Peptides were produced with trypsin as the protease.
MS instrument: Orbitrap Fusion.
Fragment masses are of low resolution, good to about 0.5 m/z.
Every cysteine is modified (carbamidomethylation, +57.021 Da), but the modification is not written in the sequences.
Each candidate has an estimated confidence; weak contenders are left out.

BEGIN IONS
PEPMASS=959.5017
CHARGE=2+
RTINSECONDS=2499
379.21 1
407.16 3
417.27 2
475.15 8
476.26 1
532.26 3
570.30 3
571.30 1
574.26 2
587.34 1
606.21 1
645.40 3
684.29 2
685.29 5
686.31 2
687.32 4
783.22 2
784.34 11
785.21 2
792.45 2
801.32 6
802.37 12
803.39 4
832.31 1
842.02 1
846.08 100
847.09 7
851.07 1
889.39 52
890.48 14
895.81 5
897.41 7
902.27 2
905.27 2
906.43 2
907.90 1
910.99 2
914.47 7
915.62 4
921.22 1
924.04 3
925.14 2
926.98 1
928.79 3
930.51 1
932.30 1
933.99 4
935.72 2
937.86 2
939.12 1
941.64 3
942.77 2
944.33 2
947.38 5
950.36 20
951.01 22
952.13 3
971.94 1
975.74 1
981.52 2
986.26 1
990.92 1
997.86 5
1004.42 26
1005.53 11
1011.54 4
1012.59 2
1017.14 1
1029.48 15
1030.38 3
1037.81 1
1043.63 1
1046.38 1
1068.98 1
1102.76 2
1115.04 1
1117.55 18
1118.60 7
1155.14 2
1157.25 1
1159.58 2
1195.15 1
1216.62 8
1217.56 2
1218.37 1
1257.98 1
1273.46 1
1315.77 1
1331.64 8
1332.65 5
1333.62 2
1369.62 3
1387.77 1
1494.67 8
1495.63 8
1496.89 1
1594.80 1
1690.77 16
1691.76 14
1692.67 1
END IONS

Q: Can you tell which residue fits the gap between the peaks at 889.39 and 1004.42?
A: The observed gap, 115.03, agrees with the residue mass of aspartate (D), 115.03.

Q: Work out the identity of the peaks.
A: 532.26 (y4); 645.40 (y5 +L); 889.39 (y7 +PF); 1004.42 (y8 +D); 1117.55 (y9 +L); 1216.62 (y10 +V); 1331.64 (y11 +D); 1494.67 (y12 +Y); 1690.77 (y14 +PV); 846.08 (y14++); 801.32 (b7); 914.47 (b8 +L); 1029.48 (b9 +D); 407.16 (b4-NH3); 570.30 (b5-NH3); 684.29 (b6-H2O); 685.29 (b6-NH3); 784.34 (b7-NH3); 897.41 (b8-NH3); 1011.54 (b9-H2O); 1369.62 (b12-NH3); 950.36 (precursor-H2O++); 571.30 (b5-NH3 13C); 686.31 (b6-NH3 13C); 785.21 (b7-NH3 13C); 890.48 (y7 13C); 915.62 (b8 13C); 1005.53 (y8 13C); 1030.38 (b9 13C); 1118.60 (y9 13C); 1217.56 (y10 13C); 1332.65 (y11 13C); 1495.63 (y12 13C); 1691.76 (y14 13C)

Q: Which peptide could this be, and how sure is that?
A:
- QVPVYDVLDPFLDELR - confident, 99%